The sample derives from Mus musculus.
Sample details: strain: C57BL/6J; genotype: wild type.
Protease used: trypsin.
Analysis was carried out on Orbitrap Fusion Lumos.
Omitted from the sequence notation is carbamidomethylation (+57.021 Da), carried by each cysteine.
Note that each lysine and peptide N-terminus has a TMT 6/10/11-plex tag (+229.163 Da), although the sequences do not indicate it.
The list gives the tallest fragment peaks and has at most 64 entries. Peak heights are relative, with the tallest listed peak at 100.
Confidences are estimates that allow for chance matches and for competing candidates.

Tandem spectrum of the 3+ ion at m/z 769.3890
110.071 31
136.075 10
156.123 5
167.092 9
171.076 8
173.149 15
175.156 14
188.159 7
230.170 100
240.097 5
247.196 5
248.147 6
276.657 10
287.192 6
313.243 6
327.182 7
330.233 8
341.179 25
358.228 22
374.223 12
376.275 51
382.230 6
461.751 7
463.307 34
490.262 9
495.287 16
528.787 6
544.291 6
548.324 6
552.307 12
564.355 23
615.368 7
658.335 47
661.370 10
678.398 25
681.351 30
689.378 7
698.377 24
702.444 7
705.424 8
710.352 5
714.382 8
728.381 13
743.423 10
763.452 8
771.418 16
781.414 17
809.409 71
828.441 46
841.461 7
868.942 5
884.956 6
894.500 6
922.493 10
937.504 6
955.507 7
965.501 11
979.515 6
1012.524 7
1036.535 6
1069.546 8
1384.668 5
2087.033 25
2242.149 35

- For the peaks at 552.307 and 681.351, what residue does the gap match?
  The gap equals 129.044 and corresponds to glutamate (E), which has a residue mass of 129.043.

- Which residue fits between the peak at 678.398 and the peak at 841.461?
  The match is tyrosine (Y): gap 163.063, residue mass 163.063.

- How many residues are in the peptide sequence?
  It contains 20 residues.

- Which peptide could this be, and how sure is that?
  QHGEQLGGGGSGGGGYNTSK
Certainty: 99%

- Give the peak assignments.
  376.28 (y1) | 463.31 (y2) | 564.36 (y3) | 678.40 (y4) | 841.46 (y5) | 955.51 (y7) | 1012.52 (y8) | 1069.55 (y9) | 1384.67 (y14) | 358.23 (b1) | 495.29 (b2) | 248.15 (b2^2+) | 552.31 (b3) | 276.66 (b3^2+) | 681.35 (b4) | 341.18 (b4^2+) | 809.41 (b5) | 922.49 (b6) | 461.75 (b6^2+) | 979.52 (b7) | 490.26 (b7^2+) | 1036.54 (b8) | 661.37 (y4-NH3) | 330.23 (a1) | 781.41 (a5) | 894.50 (a6) | 110.07 (imm H) | 136.08 (imm Y) | 230.17 (intact tag)

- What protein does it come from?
  Pumilio homolog 1 (Pum1, Q80U78), residues 88 to 107.